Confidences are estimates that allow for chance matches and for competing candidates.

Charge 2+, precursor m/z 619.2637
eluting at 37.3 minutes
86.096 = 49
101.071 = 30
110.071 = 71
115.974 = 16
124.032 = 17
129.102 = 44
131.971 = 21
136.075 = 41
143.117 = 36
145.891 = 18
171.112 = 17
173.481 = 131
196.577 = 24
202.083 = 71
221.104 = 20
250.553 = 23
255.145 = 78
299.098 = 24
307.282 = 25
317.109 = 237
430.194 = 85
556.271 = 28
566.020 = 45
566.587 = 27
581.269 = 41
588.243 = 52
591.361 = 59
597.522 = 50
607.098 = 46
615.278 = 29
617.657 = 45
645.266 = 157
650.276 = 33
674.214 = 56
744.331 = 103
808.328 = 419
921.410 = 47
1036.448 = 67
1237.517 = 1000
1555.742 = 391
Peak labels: [(1237.517, "parent"), (808.328, "y7"), (317.109, "b3"), (645.266, "y6"), (744.331, "y7-CH4SO"), (430.194, "b4"), (255.145, "y2"), (202.083, "b2"), (110.071, "immonium H"), (1036.448, "y9"), (588.243, "y5"), (86.096, "immonium L/I"), (921.410, "y8"), (581.269, "y6-CH4SO"), (136.075, "immonium Y"), (650.276, "b6"), (299.098, "b3-H2O")]
Candidate: SNDIYGGEM[Oxidation]HV
Confidence: high, 99%
Modified residues: oxidation on M9
Elemental formula: C51H76N14O20S
Calculated monoisotopic mass: 1236.5081 Da
Mass error: +3.8 ppm
Intensity explained: 68%
Backbone bonds with an ion: 6 of 10
Protein match: Occludin (OCLN, Q16625)
Position in protein: 25-35
Species: Homo sapiens
Neutral mass: 1236.513 Da
Residues the ladder does not order: S1-N2, G7-M9, H10-V11

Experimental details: The material is from Homo sapiens. The sample: run type: fraction series; strain: SK-N-MC expressing HLA-A*02:01; material: cells; health: Ewing sarcoma; treatment: untreated; extract: HLA class I peptides (bb7.2 immunoprecipitation); fraction: 8. A protease was not used on the sample before the peptides were measured. Acquisition instrument: Orbitrap Fusion.